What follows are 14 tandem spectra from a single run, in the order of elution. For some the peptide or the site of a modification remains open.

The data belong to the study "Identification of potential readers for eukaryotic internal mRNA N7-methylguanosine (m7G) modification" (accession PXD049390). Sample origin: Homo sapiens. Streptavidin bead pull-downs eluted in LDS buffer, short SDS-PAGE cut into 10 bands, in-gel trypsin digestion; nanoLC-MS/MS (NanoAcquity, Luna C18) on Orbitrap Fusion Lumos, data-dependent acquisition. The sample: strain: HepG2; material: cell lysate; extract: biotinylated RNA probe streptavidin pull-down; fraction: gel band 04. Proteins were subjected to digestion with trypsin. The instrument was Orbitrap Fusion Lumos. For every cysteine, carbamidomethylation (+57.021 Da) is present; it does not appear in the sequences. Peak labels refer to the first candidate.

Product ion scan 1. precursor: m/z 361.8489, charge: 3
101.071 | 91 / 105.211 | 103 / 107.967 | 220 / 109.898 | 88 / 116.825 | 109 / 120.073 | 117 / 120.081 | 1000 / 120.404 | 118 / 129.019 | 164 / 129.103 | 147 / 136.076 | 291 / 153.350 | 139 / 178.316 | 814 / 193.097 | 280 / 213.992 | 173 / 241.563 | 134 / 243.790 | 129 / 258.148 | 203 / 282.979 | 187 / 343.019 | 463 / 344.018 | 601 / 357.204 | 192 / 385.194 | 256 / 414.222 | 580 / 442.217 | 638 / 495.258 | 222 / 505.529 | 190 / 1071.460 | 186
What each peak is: 495.258: y4; 385.194: b5; 442.217: b6; 129.103: y1-H2O; 258.148: y2-NH3; 414.222: a6; 101.071: immonium Q; 120.081: immonium F; 136.076: immonium Y
Peptide: RGGGGGFGYQK
Certainty: probable
Also possible: none close

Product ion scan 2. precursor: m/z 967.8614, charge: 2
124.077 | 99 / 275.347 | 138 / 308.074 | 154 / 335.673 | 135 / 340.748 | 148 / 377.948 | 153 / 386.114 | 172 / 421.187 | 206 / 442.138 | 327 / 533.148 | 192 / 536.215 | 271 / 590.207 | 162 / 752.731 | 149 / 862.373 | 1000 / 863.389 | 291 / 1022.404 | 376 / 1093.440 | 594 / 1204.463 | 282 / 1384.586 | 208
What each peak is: 421.187: y3; 536.215: y4; 862.373: y7; 1022.404: y8; 1093.440: y9; 1204.463: y10-NH3; 386.114: b3-H2O; 533.148: b4-H2O; 308.074: internal CM[Oxidation]
Peptide: ENCM[Oxidation]YQACPTQDCNK
Certainty: probable
Also possible: none close

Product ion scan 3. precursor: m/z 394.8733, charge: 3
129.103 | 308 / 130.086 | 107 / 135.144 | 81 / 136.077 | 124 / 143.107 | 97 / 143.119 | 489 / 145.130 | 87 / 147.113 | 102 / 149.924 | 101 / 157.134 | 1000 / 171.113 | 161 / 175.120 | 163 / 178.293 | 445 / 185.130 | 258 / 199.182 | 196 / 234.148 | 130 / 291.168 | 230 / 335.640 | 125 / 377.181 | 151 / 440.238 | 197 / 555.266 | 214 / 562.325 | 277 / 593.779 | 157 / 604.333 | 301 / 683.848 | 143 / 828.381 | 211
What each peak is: nothing assigned
Peptide: no peptide assigned

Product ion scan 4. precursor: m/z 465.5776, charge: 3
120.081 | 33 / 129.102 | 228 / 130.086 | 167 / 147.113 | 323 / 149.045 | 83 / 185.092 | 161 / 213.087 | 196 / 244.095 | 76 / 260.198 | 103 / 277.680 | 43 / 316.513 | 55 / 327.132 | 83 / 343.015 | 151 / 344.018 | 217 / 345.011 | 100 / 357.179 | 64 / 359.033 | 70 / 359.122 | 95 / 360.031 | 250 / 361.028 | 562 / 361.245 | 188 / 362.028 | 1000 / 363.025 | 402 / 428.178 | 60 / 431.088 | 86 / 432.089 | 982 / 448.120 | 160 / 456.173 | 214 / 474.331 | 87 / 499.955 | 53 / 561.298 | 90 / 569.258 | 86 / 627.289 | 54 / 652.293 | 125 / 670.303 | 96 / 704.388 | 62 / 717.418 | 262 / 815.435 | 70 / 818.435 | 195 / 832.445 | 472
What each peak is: nothing assigned
Peptide: no reliable match

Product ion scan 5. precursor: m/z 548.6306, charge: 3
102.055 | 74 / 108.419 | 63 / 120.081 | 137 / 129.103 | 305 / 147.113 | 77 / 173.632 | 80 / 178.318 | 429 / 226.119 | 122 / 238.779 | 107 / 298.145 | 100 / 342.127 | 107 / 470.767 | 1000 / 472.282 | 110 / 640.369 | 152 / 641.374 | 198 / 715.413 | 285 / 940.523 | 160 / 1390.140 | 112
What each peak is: nothing assigned
Peptide: no confident match

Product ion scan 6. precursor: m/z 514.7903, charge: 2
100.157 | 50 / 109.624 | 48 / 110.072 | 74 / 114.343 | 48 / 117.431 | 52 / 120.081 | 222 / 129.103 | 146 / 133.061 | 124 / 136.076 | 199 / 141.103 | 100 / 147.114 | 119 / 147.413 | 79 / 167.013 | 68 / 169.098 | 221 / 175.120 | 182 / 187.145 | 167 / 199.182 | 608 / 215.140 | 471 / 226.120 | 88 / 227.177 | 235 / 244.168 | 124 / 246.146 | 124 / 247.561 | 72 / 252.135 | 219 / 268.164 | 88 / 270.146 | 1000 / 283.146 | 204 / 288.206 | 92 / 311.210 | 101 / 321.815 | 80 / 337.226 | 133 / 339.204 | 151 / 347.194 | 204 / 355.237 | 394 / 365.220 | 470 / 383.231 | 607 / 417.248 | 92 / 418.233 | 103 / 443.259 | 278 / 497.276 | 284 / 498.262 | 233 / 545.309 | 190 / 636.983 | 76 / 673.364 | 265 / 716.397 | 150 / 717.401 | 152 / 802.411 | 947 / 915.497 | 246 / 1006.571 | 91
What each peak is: 175.120: y1; 288.206: y2; 417.248: y3; 545.309: y4; 673.364: y5; 802.411: y6; 915.497: y7; 227.177: b2; 199.182: a2
Peptide: LLEQQELR
Certainty: confident
Also possible: none close

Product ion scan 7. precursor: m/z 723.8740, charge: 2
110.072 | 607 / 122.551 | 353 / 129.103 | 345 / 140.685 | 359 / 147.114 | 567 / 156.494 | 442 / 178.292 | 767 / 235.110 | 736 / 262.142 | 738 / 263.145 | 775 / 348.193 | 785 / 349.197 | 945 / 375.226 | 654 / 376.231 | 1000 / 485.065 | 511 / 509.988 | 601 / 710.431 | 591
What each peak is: nothing assigned
Peptide: unassigned

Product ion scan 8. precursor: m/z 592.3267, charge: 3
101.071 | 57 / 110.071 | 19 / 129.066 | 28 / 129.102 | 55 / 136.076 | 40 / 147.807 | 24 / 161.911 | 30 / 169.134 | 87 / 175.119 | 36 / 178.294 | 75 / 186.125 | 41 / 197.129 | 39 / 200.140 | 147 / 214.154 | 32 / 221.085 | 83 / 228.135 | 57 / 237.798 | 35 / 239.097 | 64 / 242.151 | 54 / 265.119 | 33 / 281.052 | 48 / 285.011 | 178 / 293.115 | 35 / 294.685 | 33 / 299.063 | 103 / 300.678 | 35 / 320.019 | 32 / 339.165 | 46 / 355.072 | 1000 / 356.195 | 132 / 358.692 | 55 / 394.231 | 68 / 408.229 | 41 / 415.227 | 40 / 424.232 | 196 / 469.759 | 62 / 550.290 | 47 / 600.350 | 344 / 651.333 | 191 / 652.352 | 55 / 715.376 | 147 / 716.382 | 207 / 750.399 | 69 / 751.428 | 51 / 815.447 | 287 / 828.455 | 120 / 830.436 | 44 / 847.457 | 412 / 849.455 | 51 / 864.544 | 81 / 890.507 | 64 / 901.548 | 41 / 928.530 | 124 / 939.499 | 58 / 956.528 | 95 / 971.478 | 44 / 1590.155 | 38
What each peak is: 550.290: y5; 651.333: y6; 750.399: y7; 847.457: y8; 424.232: y8++; 716.382: b6; 358.692: b6++; 815.447: b7; 408.229: b7++; 928.530: b8; 129.102: y1-H2O; 830.436: y8-NH3; 415.227: y8-H2O++
Peptide: IRM[Oxidation]GLEVIPVTSTTNK
Certainty: probable
Also possible: none close

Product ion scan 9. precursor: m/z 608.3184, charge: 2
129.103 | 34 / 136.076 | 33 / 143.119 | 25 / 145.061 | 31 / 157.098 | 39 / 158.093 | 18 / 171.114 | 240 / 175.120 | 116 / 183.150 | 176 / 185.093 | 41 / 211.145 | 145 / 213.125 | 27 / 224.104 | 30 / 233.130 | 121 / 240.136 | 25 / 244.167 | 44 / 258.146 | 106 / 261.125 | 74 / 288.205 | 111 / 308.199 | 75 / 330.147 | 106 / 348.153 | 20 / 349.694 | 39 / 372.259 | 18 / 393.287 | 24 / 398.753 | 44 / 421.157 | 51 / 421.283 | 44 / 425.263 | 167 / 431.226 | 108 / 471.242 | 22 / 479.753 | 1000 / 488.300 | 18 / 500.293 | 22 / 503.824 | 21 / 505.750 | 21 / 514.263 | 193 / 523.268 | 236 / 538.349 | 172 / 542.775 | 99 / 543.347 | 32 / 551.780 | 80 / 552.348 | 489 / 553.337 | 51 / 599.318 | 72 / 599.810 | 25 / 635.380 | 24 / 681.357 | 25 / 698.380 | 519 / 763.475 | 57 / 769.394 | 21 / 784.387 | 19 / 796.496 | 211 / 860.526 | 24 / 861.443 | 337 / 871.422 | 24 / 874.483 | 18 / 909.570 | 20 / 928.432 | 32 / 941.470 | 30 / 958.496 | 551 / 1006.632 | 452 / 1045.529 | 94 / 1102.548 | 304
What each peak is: 175.120: y1; 288.205: y2; 425.263: y3; 538.349: y4; 698.380: y5; 349.694: y5++; 861.443: y6; 431.226: y6++; 958.496: y7; 479.753: y7++; 1045.529: y8; 523.268: y8++; 1102.548: y9; 551.780: y9++; 171.114: b2; 258.146: b3; 928.432: b8; 158.093: y1-NH3; 681.357: y5-NH3; 941.470: y7-NH3; 471.242: y7-NH3++; 514.263: y8-H2O++; 542.775: y9-H2O++; 240.136: b3-H2O; 143.119: a2; 599.318: parent-H2O++; 599.810: parent-NH3++; 145.061: internal GS; 157.098: internal SP-CO; 185.093: internal SP; 233.130: internal PY-CO; 261.125: internal PY; 421.157: internal PYC; 784.387: internal PYCLHL; 136.076: immonium Y
Peptide: IGSPYCLHLR
Certainty: confident
Also possible: none close
Another precursor seems to contribute: LPPLPVVEKPK/2 at m/z 608.89, with 211.145: b2; 244.167: y2; 308.199: b3; 372.259: y3; 421.283: b4; 796.496: y7; 1006.632: y9

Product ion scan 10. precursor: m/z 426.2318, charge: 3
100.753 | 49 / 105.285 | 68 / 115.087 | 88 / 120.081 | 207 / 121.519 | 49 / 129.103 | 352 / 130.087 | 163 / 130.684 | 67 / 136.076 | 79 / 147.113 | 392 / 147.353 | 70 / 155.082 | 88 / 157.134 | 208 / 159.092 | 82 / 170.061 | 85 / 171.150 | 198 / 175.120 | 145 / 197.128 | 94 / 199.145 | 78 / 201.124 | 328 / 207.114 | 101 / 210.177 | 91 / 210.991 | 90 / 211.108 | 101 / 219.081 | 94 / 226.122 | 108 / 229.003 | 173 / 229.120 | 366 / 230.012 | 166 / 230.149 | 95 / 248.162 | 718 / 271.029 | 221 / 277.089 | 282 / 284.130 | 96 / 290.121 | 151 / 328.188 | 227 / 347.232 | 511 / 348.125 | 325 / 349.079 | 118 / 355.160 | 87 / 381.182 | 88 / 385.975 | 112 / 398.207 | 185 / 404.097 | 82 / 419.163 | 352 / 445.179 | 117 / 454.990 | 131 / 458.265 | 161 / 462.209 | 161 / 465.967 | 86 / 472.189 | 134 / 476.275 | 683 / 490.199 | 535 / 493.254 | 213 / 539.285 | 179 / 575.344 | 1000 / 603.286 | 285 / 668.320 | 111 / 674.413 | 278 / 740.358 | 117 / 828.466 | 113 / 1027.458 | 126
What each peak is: 147.113: y1; 248.162: y2; 347.232: y3; 476.275: y4; 575.344: y5; 674.413: y6; 290.121: b3; 419.163: b4; 490.199: b5; 603.286: b6; 129.103: y1-H2O; 130.087: y1-NH3; 230.149: y2-H2O; 458.265: y4-H2O; 226.122: b3-CH4SO; 472.189: b5-H2O; 539.285: b6-CH4SO; 115.087: a2; 171.150: internal VV-CO; 199.145: internal VV; 201.124: internal VT; 211.108: internal VE-H2O; 219.081: internal AM[Oxidation]; 229.120: internal VE; 277.089: internal M[Oxidation]E; 328.188: internal VVE; 348.125: internal AM[Oxidation]E
Peptide: AAM[Oxidation]EALVVEVTK
Certainty: confident
Also possible: none close

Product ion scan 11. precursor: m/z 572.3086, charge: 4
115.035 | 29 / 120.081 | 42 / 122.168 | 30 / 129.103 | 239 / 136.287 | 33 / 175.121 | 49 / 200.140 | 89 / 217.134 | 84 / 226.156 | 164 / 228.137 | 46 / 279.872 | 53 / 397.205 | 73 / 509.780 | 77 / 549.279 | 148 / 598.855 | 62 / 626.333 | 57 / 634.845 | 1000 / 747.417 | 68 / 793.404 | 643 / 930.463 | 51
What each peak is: 175.121: y1; 549.279: y4; 793.404: y6; 397.205: y6++; 509.780: y8++; 634.845: b11++; 747.417: b13++; 626.333: b11-NH3++; 226.156: internal PK; 120.081: immonium F
Peptide: RGEPAIYRPLDPKPFPNYR
Certainty: possible
Also possible: none close

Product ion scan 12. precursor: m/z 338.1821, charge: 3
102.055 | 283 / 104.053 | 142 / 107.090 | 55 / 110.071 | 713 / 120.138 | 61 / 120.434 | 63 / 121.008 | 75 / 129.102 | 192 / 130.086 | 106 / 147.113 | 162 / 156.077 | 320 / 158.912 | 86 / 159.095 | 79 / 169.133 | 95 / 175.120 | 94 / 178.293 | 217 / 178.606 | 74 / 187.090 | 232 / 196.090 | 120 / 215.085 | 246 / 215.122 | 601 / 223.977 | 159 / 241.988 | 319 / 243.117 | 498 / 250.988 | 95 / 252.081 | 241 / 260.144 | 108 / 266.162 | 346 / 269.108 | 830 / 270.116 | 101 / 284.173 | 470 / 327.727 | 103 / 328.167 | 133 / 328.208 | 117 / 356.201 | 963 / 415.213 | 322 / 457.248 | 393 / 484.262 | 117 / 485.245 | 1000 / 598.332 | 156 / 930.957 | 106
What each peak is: nothing assigned
Peptide: no peptide assigned

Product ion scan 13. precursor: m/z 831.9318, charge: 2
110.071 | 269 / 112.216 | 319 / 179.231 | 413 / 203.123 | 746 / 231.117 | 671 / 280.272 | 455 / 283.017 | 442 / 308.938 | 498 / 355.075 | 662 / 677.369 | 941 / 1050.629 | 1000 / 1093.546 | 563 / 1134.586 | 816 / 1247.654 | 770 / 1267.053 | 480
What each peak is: 677.369: y6; 1134.586: y11; 1247.654: y12; 231.117: b2; 203.123: a2
Peptide: MVGQLSEGAIAAIM[Oxidation]QK
Certainty: probable
Also possible: none close

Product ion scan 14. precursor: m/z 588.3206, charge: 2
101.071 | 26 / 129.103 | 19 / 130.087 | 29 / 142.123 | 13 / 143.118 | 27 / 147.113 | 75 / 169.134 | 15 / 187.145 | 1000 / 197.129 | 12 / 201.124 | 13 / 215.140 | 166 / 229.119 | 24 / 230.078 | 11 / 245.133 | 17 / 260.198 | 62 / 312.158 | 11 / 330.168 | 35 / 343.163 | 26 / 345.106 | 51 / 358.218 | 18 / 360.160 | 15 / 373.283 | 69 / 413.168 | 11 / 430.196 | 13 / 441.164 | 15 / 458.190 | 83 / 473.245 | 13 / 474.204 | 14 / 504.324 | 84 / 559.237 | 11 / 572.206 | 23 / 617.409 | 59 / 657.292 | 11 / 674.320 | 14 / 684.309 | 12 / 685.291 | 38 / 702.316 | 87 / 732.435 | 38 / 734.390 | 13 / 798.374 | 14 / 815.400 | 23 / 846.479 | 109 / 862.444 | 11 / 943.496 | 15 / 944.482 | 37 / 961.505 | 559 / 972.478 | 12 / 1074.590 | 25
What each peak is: 147.113: y1; 862.444: y8; 961.505: y9; 1074.590: y10; 215.140: b2; 129.103: y1-H2O; 130.087: y1-NH3; 943.496: y9-H2O; 944.482: y9-NH3; 197.129: b2-H2O; 187.145: a2
Peptide: TLVLVSPGDM[Oxidation]K
Certainty: possible
Also possible: none close